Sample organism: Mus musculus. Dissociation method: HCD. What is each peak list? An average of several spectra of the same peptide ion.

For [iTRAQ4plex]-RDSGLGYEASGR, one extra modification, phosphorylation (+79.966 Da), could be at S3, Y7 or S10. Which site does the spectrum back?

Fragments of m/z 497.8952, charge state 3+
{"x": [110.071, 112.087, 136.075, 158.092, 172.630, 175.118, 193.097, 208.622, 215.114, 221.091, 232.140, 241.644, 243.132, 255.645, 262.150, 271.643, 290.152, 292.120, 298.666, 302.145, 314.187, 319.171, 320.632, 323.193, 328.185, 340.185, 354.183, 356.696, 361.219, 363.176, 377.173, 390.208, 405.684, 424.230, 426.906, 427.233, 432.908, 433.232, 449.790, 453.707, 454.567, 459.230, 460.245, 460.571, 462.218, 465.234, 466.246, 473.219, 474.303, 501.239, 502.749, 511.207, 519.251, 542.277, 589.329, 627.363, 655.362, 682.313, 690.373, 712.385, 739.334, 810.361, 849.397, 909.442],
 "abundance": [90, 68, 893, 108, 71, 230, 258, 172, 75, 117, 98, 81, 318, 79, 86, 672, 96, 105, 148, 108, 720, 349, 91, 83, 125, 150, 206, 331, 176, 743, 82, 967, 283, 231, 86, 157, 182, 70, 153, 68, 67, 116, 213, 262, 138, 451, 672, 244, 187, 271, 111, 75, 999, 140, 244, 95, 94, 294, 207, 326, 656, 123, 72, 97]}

S3, not Y7, is consistent with b6(2+) at 405.684, y6 at 682.313 and y7 at 739.334. Checked against y4 at 390.208, y5 at 519.251 and y7 at 739.334: S3 fits, no fit for S10. Site: S3. Peptide: [iTRAQ4plex]-RDS[Phospho]GLGYEASGR.

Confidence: secure
Annotation: [(175.118, "y1"), (232.140, "y2"), (319.171, "y3"), (390.208, "y4"), (519.251, "y5"), (682.313, "y6"), (739.334, "y7"), (909.442, "y9"), (208.622, "b2(2+)"), (292.120, "b3(2+)"), (320.632, "b4(2+)"), (377.173, "b5(2+)"), (810.361, "b6"), (405.684, "b6(2+)"), (158.092, "y1-17"), (215.114, "y2-17"), (302.145, "y3-17"), (501.239, "y5-18"), (243.132, "b3-98(2+)"), (542.277, "b4-98"), (271.643, "b4-98(2+)"), (655.362, "b5-98"), (328.185, "b5-98(2+)"), (712.385, "b6-98"), (356.696, "b6-98(2+)"), (502.749, "b8-98(2+)"), (465.234, "parent-98(3+)"), (193.097, "GY-28 internal"), (221.091, "GY internal"), (112.087, "imm R-17"), (136.075, "imm Y")]